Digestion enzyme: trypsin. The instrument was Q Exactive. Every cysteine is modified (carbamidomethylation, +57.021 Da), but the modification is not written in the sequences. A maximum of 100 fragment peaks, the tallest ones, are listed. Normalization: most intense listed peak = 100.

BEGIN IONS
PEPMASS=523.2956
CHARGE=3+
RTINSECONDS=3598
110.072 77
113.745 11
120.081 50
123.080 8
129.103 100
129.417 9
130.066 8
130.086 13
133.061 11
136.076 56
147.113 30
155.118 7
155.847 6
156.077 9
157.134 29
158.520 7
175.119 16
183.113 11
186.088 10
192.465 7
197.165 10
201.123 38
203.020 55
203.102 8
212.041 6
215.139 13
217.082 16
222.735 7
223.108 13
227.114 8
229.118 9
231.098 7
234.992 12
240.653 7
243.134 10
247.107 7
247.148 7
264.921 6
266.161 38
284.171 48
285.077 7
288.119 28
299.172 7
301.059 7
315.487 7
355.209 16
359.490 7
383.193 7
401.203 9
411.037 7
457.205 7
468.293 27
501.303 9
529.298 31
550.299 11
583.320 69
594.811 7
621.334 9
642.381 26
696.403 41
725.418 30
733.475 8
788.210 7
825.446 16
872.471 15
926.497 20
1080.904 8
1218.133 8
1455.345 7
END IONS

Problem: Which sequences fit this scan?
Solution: KLSEALTELDIAHK - firm, 99%

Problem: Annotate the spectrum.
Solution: 147.113: y1, 284.171: y2, 355.209: y3, 468.293: y4, 583.320: y5, 696.403: y6, 825.446: y7, 926.497: y8, 529.298: b5, 642.381: b6, 872.471: b8, 129.103: y1-18, 130.086: y1-17, 266.161: y2-18, 725.418: b7-18, 501.303: a5, 288.119: internal SEA, 401.203: internal LSEA, 110.072: immonium H

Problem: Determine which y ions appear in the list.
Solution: y1, y2, y3, y4, y5, y6, y7 and y8.

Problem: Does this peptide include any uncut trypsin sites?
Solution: Yes, 1: after K1.

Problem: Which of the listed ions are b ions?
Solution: b5, b6 and b8.

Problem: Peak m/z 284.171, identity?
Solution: The signal at m/z 284.171 is annotated y2: the last 2 residues (HK), charge 1+.